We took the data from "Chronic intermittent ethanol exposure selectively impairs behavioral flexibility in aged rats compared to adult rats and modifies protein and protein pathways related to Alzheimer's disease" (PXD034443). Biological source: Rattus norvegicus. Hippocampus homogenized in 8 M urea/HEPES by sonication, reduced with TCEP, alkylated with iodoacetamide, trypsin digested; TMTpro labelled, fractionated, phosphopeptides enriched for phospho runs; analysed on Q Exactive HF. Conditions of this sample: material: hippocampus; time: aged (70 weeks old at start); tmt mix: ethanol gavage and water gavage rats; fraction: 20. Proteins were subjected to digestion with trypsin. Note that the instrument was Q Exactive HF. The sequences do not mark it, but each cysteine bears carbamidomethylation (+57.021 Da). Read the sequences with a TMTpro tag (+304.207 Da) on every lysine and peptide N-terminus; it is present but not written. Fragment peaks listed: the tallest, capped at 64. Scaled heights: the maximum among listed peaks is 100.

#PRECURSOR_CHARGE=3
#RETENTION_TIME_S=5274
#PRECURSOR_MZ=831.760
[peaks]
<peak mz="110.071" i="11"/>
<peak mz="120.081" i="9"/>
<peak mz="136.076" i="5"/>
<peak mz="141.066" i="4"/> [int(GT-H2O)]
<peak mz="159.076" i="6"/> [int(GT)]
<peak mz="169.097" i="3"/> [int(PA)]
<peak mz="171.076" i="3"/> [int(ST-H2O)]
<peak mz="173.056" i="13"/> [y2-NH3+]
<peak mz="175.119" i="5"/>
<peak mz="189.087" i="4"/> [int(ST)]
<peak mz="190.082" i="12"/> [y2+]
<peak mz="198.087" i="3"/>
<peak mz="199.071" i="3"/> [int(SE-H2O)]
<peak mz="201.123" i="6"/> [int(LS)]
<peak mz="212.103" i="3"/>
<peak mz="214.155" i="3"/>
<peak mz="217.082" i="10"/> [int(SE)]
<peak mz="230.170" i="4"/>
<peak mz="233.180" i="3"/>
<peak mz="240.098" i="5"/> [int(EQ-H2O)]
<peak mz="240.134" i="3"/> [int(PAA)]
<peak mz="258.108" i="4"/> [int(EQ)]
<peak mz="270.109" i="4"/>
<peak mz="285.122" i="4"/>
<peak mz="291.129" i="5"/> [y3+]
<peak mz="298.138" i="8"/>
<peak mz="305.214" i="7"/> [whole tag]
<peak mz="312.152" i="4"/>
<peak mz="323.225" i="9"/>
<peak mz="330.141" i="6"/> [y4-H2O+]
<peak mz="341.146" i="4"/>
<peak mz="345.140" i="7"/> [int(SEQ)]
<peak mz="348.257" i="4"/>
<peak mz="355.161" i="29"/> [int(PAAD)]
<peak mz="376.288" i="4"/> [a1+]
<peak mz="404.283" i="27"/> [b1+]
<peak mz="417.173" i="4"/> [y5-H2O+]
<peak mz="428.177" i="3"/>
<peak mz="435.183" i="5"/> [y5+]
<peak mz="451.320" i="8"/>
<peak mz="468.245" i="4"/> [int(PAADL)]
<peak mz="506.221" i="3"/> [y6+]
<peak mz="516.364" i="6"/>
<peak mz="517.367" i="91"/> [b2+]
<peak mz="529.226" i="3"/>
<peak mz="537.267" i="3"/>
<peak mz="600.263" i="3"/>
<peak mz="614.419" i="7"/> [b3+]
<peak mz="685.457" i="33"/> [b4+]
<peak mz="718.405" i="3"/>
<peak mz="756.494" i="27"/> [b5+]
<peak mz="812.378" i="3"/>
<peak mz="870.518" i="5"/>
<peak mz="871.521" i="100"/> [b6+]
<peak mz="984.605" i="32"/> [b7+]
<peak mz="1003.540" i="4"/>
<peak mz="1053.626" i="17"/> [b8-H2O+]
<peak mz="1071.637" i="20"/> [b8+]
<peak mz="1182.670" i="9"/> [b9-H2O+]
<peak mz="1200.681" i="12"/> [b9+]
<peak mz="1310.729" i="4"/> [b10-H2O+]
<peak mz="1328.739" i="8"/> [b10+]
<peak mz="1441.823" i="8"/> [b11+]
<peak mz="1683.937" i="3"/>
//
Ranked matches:
* VIPAADLSEQISTAGTEASGTGN (very high)
Mods: only the fixed ones | Theoretical neutral mass: 2492.2567 Da | Explained intensity: 81% | Cleavages seen: 15 of 22 | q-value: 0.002 | Observed mass: 2492.258 Da | Specificity: one end was not made by the enzyme